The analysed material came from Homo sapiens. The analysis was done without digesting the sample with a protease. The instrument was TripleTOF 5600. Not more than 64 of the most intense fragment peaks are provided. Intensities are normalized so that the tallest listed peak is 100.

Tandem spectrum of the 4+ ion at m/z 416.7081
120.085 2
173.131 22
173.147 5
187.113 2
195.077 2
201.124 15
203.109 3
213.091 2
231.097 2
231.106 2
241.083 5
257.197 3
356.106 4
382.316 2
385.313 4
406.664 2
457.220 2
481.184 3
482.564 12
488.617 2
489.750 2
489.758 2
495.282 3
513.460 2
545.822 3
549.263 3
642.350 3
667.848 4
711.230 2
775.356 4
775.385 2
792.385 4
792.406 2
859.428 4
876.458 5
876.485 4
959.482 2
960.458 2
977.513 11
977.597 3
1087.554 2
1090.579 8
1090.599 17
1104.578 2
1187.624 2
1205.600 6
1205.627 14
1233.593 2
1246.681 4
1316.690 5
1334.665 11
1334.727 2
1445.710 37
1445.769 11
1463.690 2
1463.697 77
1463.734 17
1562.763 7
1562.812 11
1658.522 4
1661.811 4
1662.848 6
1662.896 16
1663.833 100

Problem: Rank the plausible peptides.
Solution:
  TVEEDLGKSREGSRT [0.99]

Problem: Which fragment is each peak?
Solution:
| m/z | ion |
|---|---|
| 173.131 | a2 |
| 201.124 | b2 |
| 545.822 | y10²⁺ |
| 549.263 | y5 |
| 667.848 | y12²⁺ |
| 775.356 | y7-NH3 |
| 792.406 | y7 |
| 959.482 | b9 |
| 960.458 | y9-NH3 |
| 977.513 | y9 |
| 1090.599 | y10 |
| 1187.624 | y11-H2O |
| 1205.627 | y11 |
| 1316.690 | y12-H2O |
| 1334.665 | y12 |
| 1445.710 | y13-H2O |
| 1463.697 | y13 |
| 1562.763 | y14 |
| 1663.833 | parent |

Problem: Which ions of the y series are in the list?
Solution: y5, y7, y9, y10, y11, y12, y13 and y14.